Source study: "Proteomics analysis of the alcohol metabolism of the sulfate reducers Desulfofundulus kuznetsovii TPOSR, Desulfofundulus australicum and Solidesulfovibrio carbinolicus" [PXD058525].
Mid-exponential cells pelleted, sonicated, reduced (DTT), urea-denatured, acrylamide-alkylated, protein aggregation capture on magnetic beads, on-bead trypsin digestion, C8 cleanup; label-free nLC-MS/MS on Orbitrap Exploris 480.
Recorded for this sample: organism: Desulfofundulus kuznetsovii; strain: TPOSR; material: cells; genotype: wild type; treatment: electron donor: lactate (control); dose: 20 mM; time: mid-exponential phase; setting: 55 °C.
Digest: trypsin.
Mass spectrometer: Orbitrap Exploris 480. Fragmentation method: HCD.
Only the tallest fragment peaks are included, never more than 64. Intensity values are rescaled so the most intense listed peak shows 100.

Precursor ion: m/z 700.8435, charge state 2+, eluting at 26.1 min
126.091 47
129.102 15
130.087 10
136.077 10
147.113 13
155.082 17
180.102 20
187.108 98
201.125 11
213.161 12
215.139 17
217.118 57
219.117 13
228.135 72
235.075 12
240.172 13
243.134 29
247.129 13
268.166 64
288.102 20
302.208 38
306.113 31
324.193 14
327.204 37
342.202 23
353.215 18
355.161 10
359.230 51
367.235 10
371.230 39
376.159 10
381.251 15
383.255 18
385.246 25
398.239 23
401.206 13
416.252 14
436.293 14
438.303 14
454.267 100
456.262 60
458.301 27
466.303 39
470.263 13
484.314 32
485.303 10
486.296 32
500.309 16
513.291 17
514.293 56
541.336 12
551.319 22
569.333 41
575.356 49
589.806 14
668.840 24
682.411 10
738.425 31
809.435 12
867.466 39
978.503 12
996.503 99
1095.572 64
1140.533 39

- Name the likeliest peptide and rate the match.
  ASM(ox)VEEYPFAIK [0.99]

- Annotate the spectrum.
  147.113 → y1 +K
575.356 → y5
738.425 → y6 +Y
867.466 → y7 +E
996.503 → y8 +E
1095.572 → y9 +V
306.113 → b3 +ASM(ox)
129.102 → y1-H2O
130.087 → y1-NH3
978.503 → y8-H2O
288.102 → b3-H2O
136.077 → imm(Y)

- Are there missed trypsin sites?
  There are none.

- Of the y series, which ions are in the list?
  y1, y5, y6, y7, y8 and y9.